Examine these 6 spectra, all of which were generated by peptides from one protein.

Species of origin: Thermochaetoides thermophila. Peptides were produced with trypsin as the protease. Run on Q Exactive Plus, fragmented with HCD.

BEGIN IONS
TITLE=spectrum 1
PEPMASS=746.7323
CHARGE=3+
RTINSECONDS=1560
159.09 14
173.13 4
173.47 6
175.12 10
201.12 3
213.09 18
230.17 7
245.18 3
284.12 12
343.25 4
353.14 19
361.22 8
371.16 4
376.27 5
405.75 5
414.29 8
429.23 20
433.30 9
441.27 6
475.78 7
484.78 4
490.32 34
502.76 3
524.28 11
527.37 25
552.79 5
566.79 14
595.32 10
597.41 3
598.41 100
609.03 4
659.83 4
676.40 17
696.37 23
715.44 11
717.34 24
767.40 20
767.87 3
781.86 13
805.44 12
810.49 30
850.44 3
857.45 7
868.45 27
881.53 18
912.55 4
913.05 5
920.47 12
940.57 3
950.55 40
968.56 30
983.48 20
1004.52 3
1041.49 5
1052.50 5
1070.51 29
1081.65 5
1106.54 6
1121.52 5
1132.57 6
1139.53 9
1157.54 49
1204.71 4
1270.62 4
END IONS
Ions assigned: 173.13 [int. SL-CO], 175.12 [y1], 201.12 [int. SL], 213.09 [int. PD], 230.17 [cleaved tag], 284.12 [int. APD], 343.25 [b1], 361.22 [y3], 371.16 [int. PDAS], 414.29 [b2], 524.28 [y4], 527.37 [b3], 595.32 [y5], 598.41 [b4], 696.37 [y6], 767.40 [y7], 810.49 [b6], 850.44 [y8-H2O], 868.45 [y8], 881.53 [b7], 940.57 [a8], 950.55 [b8-H2O], 968.56 [b8], 983.48 [y9], 1052.50 [y10-H2O], 1070.51 [y10], 1081.65 [b9], 1139.53 [y11-H2O], 1157.54 [y11], 1270.62 [y12]
Peptide call: [TMT6plex]-LALAPDASLSSDTATAYSVR - very strong

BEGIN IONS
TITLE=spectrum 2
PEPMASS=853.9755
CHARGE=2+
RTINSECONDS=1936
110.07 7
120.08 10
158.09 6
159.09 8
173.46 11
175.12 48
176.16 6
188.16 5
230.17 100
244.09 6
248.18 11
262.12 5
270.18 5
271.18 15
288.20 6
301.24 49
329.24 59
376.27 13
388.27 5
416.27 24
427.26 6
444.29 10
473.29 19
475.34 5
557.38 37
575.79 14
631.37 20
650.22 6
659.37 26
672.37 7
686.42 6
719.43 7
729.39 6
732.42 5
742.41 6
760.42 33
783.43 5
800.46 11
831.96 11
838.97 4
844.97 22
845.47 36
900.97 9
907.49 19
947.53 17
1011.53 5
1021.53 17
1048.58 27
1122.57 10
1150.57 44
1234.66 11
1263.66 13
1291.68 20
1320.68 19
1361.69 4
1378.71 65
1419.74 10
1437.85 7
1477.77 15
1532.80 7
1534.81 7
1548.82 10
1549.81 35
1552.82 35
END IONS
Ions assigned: 120.08 [immonium F], 158.09 [y1-NH3], 159.09 [immonium W], 175.12 [y1], 230.17 [cleaved tag], 244.09 [int. NE], 262.12 [int. FN], 270.18 [int. IGV], 271.18 [y2-NH3], 288.20 [y2], 301.24 [a1], 329.24 [b1], 388.27 [a2], 416.27 [b2], 427.26 [y4-NH3], 444.29 [y4], 473.29 [b3], 557.38 [y5], 631.37 [a4], 659.37 [b4], 686.42 [y6], 732.42 [a5], 742.41 [b5-H2O], 760.42 [b5], 783.43 [y7-NH3], 800.46 [y7], 844.97 [precursor-H2O^2], 845.47 [precursor-NH3^2], 907.49 [b6], 947.53 [y8], 1021.53 [b7], 1048.58 [y9], 1122.57 [a8], 1150.57 [b8], 1234.66 [y10], 1263.66 [b9], 1291.68 [y11], 1320.68 [b10], 1361.69 [y12-NH3], 1378.71 [y12], 1419.74 [b11]
Peptide call: [TMT6plex]-VSGWTFNEIGVLR - very strong

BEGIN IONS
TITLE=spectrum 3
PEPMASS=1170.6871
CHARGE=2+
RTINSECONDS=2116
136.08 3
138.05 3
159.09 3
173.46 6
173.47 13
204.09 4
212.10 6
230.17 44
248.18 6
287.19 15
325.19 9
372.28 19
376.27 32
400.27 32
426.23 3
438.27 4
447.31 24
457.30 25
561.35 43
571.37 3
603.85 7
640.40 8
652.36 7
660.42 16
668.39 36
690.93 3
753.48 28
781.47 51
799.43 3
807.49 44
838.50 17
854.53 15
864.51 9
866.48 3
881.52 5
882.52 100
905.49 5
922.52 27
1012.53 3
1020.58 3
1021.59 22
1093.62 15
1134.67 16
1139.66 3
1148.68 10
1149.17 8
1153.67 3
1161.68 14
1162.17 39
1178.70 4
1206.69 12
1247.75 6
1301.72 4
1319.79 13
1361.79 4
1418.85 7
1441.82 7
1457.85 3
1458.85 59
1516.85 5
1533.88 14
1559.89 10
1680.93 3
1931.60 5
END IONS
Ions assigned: 212.10 [int. PN], 230.17 [cleaved tag], 287.19 [b1], 325.19 [int. PNL], 372.28 [a2], 376.27 [y1], 400.27 [b2], 426.23 [int. PNLT], 438.27 [int. PNLL], 447.31 [y2], 457.30 [b3], 561.35 [y3], 640.40 [a5], 652.36 [int. PNLLVD], 660.42 [y4], 668.39 [b5], 753.48 [a6], 781.47 [b6], 807.49 [y5], 854.53 [a7], 864.51 [b7-H2O], 882.52 [b7], 905.49 [y6-NH3], 922.52 [y6], 1021.59 [y7], 1093.62 [b9], 1134.67 [y8], 1161.68 [precursor-H2O^2], 1162.17 [precursor-NH3^2], 1178.70 [a10], 1206.69 [b10], 1247.75 [y9], 1319.79 [b11], 1361.79 [y10], 1418.85 [b12], 1441.82 [y11-NH3], 1458.85 [y11], 1516.85 [b13-NH3], 1533.88 [b13], 1559.89 [y12], 1680.93 [b14]
Peptide call: [TMT6plex]-GLGPNLTPNLLVDFVNAK[TMT6plex] - very strong

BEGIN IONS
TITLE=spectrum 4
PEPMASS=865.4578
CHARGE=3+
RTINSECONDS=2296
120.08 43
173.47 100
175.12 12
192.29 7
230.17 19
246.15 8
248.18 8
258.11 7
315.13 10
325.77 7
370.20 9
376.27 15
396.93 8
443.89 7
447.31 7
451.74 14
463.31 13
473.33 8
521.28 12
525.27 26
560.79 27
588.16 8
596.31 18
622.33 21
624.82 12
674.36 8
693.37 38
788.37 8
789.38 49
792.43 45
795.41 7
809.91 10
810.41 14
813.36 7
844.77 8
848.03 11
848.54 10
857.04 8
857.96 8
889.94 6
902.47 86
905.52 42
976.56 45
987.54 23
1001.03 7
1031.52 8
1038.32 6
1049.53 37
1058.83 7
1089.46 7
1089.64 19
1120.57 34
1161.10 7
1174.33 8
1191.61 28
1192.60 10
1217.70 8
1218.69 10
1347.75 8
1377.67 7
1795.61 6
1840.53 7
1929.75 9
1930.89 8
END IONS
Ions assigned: 120.08 [immonium F], 175.12 [y1], 230.17 [cleaved tag], 246.15 [y2], 258.11 [int. EQ], 315.13 [int. GEQ], 521.28 [y4], 622.33 [y5], 674.36 [b4], 693.37 [y6], 789.38 [b5], 792.43 [y7], 902.47 [b6], 905.52 [y8], 976.56 [y9], 1031.52 [b7-H2O], 1049.53 [b7], 1089.64 [y10], 1120.57 [b8], 1191.61 [b9], 1217.70 [y11], 1377.67 [b11]
Peptide call: [TMT6plex]-ETVDDLFAAGEQLALVATFQAR - very strong

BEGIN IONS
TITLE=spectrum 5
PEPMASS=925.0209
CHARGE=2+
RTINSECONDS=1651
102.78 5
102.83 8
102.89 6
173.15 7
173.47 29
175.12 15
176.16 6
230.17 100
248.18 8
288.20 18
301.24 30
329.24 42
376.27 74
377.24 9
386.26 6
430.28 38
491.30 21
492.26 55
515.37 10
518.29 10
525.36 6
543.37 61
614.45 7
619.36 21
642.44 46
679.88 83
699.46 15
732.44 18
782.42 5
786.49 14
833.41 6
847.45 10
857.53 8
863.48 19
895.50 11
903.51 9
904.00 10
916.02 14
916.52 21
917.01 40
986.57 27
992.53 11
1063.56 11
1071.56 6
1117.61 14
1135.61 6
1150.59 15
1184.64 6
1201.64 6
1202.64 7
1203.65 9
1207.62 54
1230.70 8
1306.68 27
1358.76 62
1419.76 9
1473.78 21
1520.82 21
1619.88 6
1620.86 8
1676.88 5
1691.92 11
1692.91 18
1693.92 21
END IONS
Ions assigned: 230.17 [cleaved tag], 301.24 [a1], 329.24 [b1], 376.27 [y1], 430.28 [b2], 491.30 [y2], 515.37 [a3], 525.36 [b3-H2O], 543.37 [b3], 614.45 [a4], 619.36 [y3], 642.44 [b4], 699.46 [b5], 732.44 [y4], 786.49 [b6], 857.53 [b7], 863.48 [y5], 916.02 [precursor-H2O^2], 916.52 [precursor-NH3^2], 986.57 [b8], 992.53 [y6], 1063.56 [y7], 1117.61 [b9], 1150.59 [y8], 1207.62 [y9], 1230.70 [b10], 1306.68 [y10], 1358.76 [b11], 1419.76 [y11], 1473.78 [b12], 1520.82 [y12]
Peptide call: [TMT6plex]-VTLVGSAEMLQDK[TMT6plex] - strong

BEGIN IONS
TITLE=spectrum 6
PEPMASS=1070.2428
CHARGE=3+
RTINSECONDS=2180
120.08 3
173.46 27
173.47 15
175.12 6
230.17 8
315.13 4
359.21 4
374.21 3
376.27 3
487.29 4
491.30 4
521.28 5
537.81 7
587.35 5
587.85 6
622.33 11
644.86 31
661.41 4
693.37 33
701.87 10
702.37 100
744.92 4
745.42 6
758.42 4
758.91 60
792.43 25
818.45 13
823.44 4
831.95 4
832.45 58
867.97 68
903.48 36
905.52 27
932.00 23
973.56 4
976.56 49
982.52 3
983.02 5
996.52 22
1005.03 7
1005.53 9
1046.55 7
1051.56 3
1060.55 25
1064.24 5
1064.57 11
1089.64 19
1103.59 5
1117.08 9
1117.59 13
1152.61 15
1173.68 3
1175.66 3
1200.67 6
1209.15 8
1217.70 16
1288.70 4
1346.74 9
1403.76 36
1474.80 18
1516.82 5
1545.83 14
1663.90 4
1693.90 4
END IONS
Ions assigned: 120.08 [immonium F], 175.12 [y1], 230.17 [cleaved tag], 315.13 [int. GEQ], 359.21 [b1], 374.21 [y3], 487.29 [b4^2], 521.28 [y4], 537.81 [b5^2], 587.35 [b6^2], 587.85 [b6^2+i], 622.33 [y5], 644.86 [b7^2], 693.37 [y6], 702.37 [b8^2], 758.91 [b9^2], 792.43 [y7], 823.44 [b10-H2O^2], 832.45 [b10^2], 867.97 [b11^2], 903.48 [b12^2], 905.52 [y8], 932.00 [b13^2], 973.56 [b4], 976.56 [y9], 996.52 [b14^2], 1060.55 [b15^2], 1064.24 [precursor-H2O^3], 1064.57 [precursor-NH3^3], 1089.64 [y10], 1117.08 [b16^2], 1117.59 [b16^2+i], 1152.61 [b17^2], 1173.68 [b6], 1200.67 [y11-NH3], 1209.15 [b18^2], 1217.70 [y11], 1288.70 [b7], 1346.74 [y12], 1474.80 [y14], 1516.82 [b9], 1545.83 [y15], 1663.90 [b10]
Peptide call: [TMT6plex]-EQK[TMT6plex]ETVDDLFAAGEQLALVATFQAR - very strong

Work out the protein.
Dolichyl-diphosphooligosaccharide--protein glycosyltransferase subunit WBP1 (CTHT_0008130, G0RZZ1, Chaetomium thermophilum).

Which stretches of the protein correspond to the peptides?
GLGPNLTPNLLVDFVNAK (91-108), EQKETVDDLFAAGEQLALVATFQAR (224-248), ETVDDLFAAGEQLALVATFQAR (227-248), VTLVGSAEMLQDK (253-265), VSGWTFNEIGVLR (290-302), LALAPDASLSSDTATAYSVR (370-389).

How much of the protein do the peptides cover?
19% of the protein: 89 of 476 residues.